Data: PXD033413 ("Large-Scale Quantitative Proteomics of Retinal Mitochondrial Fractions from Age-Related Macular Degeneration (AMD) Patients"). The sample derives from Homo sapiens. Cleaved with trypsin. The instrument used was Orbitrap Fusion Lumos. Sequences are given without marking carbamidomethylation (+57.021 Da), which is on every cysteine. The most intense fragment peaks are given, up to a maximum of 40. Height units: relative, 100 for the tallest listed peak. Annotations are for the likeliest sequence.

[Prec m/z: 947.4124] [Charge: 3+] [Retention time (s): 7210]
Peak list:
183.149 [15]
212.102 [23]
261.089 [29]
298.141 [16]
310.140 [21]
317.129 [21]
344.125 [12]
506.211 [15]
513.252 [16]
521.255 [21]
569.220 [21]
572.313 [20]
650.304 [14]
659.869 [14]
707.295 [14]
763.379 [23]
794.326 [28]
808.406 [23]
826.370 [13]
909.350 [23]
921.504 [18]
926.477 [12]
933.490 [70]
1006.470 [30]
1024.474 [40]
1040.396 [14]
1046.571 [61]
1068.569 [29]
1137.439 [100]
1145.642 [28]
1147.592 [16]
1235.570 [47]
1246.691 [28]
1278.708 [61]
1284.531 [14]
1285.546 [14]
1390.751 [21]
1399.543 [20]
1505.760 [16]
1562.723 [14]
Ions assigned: y(4) 506.211, y(6) 707.295, y(7) 794.326, y(8) 909.350, y(9) 1040.396, y(10) 1137.439, y(10)++ 569.220, y(11) 1284.531, y(12) 1399.543, b(3) 317.129, int. PEA 298.141
Rank 1: GVCISPEAIVTADGADFPMDSSNGNCR (probable)
Modified residues: only the fixed ones
Monoisotopic mass: 2839.2211 Da
Precursor error: -2.0 ppm
Share of listed intensity explained: 28%
Backbone bonds with an ion: 9 of 26
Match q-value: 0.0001
Observed mass: 2839.215 Da